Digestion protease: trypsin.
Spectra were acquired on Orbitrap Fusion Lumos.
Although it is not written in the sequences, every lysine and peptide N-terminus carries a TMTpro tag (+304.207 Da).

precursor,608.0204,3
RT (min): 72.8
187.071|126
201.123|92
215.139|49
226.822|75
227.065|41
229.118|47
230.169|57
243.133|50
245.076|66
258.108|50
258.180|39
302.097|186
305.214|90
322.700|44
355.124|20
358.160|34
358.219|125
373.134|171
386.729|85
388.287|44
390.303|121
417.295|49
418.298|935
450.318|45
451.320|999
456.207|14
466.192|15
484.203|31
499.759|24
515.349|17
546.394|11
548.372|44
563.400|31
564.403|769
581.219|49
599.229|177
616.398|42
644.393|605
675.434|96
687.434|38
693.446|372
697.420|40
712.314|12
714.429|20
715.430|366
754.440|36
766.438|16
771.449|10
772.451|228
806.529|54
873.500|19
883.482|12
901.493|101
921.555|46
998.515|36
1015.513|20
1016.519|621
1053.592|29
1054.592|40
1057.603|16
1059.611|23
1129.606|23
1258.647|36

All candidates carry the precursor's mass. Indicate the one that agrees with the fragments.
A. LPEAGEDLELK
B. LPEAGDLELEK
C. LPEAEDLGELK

Answer: A, LPEAGEDLELK. Matched ions (b and y): 14 for A, 8 for B and 9 for C.

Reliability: 99%
Matched peaks: y1 (451.32), y2 (564.40), y3 (693.45), y4 (806.53), y5 (921.56), b1 (418.30), b2 (515.35), b3 (644.39), b4 (715.43), b5 (772.45), b6 (901.49), b7 (1016.52), b8 (1129.61), b9 (1258.65), y2-H2O (546.39), y3-H2O (675.43), b4-H2O (697.42), b5-H2O (754.44), b6-H2O (883.48), b7-H2O (998.52), a1 (390.30), a3 (616.40), a4 (687.43), a6 (873.50), int(GE) (187.07), int(DL-CO) (201.12), int(LE-CO) (215.14), int(ED-H2O) (227.07), int(DL) (229.12), int(LE) (243.13), int(ED) (245.08), int(EAG) (258.11), int(GED) (302.10), int(EDL) (358.16), int(AGED) (373.13), int(PEAGE) (484.20), int(PEAGED) (599.23), intact tag (305.21)